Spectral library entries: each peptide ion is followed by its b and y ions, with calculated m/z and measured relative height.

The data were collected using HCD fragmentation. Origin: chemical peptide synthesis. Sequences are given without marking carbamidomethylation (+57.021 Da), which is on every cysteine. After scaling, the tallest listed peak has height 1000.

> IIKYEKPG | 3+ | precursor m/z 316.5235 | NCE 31
173.092,1000 y2
361.198,870 y6++
593.293,670 y5
301.187,640 y3
721.388,220 y6
430.230,190 y4
417.740,100 y7++
297.150,20 y5++
227.175,10 b2

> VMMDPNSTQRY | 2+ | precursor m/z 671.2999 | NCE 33
865.416,1000 y7
231.116,260 b2
1111.484,230 y9
433.212,180 y7++
980.443,170 y8
654.321,80 y5
768.363,80 y6
567.289,40 y4
1242.524,40 y10
466.241,30 y3
477.184,30 b4
338.182,20 y2
490.725,20 y8++
362.157,10 b3

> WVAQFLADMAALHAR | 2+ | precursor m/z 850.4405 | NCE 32
955.478,1000 y9
1068.562,830 y10
1215.630,760 y11
1414.726,660 y13
286.155,530 b2
884.441,490 y8
769.414,470 y7
638.373,230 y6
1343.689,230 y12
357.192,200 b3
383.215,200 y3
567.336,200 y5
175.119,140 y1
496.299,130 y4
246.156,110 y2
485.251,110 b4
707.867,110 y13++
608.319,70 y11++
632.319,60 b5
672.348,40 y12++
745.403,40 b6
757.401,30 y14++
816.440,30 b7
1513.794,30 y14

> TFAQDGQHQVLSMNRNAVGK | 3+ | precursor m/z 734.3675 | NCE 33
976.990,1000 y18++
249.123,679 b2
877.442,481 y16++
819.928,420 y15++
976.499,395 y9
1089.583,333 y10
727.388,284 y13++
204.134,271 y2
941.471,222 y17++
1188.652,173 y11
147.113,148 y1
320.160,136 b3
1316.710,136 y12
889.467,86 y8
758.427,74 y7
303.203,62 y3
545.295,62 y10++
563.246,62 b5
949.950,62 b17++
999.484,62 b18++
374.240,25 y4
507.225,25 b9++
594.830,25 y11++
658.859,25 y12++
885.385,25 b8
1453.769,25 y13
613.302,12 b11++

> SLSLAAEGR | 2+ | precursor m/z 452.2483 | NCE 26
703.373,1000 y7
503.257,590 y5
201.123,340 b2
432.220,250 y4
616.341,220 y6
288.155,120 b3
232.140,70 y2
361.183,50 y3
352.190,20 y7++

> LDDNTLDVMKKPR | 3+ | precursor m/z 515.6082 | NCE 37
873.497,1000 y7
659.402,640 y5
272.172,620 y2
758.471,560 y6
175.119,500 y1
400.267,470 y3
528.362,440 y4
986.582,400 y8
601.340,330 y10++
229.118,290 b2
716.367,270 y12++
544.318,190 y9++
658.853,180 y11++
437.252,170 y7++
493.794,140 y8++
1087.629,110 y9
379.739,100 y6++
559.236,90 b5
330.205,50 y5++
344.145,50 b3
264.684,30 y4++

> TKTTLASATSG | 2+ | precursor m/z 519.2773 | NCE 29
163.071,1000 y2
264.119,340 y3
875.483,330 b9
774.436,320 b8
230.150,280 b2
616.366,260 b6
545.329,170 b5
703.398,160 b7
438.245,120 b9++
422.188,100 y5
493.225,100 y6
331.198,60 b3
387.721,60 b8++
432.245,60 b4
335.156,50 y4
352.203,40 b7++
481.761,30 b10++
606.309,30 y7
808.405,20 y9